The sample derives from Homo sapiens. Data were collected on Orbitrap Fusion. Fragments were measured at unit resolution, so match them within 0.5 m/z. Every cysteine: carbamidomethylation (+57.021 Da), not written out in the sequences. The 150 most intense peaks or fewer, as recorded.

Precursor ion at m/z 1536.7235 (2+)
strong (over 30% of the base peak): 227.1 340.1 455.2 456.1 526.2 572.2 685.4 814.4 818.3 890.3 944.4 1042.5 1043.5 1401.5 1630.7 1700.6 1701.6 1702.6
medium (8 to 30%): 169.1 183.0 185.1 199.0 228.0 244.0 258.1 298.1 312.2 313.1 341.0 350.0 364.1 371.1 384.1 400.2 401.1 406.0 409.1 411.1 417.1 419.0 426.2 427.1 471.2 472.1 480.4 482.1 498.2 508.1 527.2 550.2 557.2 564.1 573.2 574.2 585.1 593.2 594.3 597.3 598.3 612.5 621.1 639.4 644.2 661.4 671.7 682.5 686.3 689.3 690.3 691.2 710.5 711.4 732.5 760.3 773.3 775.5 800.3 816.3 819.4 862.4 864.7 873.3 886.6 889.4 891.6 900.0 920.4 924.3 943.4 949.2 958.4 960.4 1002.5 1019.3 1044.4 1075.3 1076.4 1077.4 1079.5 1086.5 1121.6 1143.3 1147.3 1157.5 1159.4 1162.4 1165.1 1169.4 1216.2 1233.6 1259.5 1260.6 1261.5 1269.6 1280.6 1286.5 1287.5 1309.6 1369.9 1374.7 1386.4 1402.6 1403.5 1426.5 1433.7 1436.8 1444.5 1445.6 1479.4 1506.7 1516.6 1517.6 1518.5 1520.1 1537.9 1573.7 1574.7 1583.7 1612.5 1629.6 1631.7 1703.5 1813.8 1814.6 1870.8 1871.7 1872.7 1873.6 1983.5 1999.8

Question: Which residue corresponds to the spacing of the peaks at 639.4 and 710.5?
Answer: The spacing of 71.1 matches alanine (A), whose residue mass is 71.0.

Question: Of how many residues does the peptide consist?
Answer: It has 28 residues.

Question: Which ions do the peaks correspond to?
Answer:
y1 or b2: 185.1
y2: 313.1
y3: 400.2
b4: 411.1
y4: 471.2
y5: 572.2
y5 iso1: 573.2
b6: 639.4
y6: 685.4
y6 iso1: 686.3
b7: 710.5
y7: 814.4
b8: 873.3
y8: 943.4
b9: 1002.5
y9: 1042.5
y10: 1157.5
b12: 1259.5
y11-NH3: 1269.6
y11: 1286.5
y11 iso1: 1287.5
y12: 1401.5
y12 iso1: 1402.6
y13: 1516.6
y13 iso1: 1517.6
y14: 1629.6
y15: 1700.6
y16: 1813.8
y16 iso1: 1814.6
y17: 1870.8
y17 iso1: 1871.7
y18: 1999.8

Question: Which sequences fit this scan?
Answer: AIPELDAYEAEGLALDDEDVEELTASQR[Label:13C(6)15N(4)] (confidence 99%)

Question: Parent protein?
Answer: DNA replication licensing factor MCM2 (MCM2, P49736), residues 83 to 110.

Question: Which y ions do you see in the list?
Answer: y2, y3, y4, y5, y6, y7, y8, y9, y10, y11, y12, y13, y14, y15, y16, y17 and y18.

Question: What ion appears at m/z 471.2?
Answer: That's y4 at m/z 471.2, in other words the last 4 residues (ASQR), charge 1+.

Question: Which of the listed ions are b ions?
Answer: b4, b6, b7, b8, b9 and b12.